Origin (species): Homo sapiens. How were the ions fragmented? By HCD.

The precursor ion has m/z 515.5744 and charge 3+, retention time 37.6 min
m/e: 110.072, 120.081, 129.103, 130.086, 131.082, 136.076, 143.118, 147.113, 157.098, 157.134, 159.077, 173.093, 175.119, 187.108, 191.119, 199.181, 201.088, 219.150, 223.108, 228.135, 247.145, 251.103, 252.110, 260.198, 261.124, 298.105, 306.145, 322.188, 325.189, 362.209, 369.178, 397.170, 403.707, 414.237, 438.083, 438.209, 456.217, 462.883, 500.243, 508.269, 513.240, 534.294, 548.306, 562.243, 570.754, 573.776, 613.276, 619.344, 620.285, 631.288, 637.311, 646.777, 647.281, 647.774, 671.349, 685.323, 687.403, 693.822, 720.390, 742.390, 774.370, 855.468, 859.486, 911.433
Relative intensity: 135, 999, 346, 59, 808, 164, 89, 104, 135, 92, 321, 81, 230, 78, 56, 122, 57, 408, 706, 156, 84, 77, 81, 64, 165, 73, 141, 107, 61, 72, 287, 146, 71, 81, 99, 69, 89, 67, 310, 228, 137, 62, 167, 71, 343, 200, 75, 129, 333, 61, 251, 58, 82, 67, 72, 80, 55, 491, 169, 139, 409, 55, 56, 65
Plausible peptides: {"SAFVDNHHEWFR": "secure"}
Chemical formula: C71H93N21O19
Error: +3.7 ppm
Intensity explained: 52%
Bond coverage: 10 of 11
Protein: E3 ubiquitin-protein ligase HECW2 (HECW2, Q9P2P5)
Residues: 1297-1308
Protein's organism: Homo sapiens
Order taken from the database: S1-A2
Peak identities: immonium H at 110.072, immonium F at 120.081, a2 at 131.082, b2 at 159.077, y1 at 175.119, internal FV-CO at 219.150, internal FV at 247.145, internal NH at 252.110, b3 at 306.145, y2 at 322.188, y6^2+ at 456.217, y10^3+ at 462.883, y3 at 508.269, y7^2+ at 513.240, y8-NH3^2+ at 562.243, y8^2+ at 570.754, y9^2+ at 620.285, y4 at 637.311, y10^2+ at 693.822, y5 at 774.370, y6 at 911.433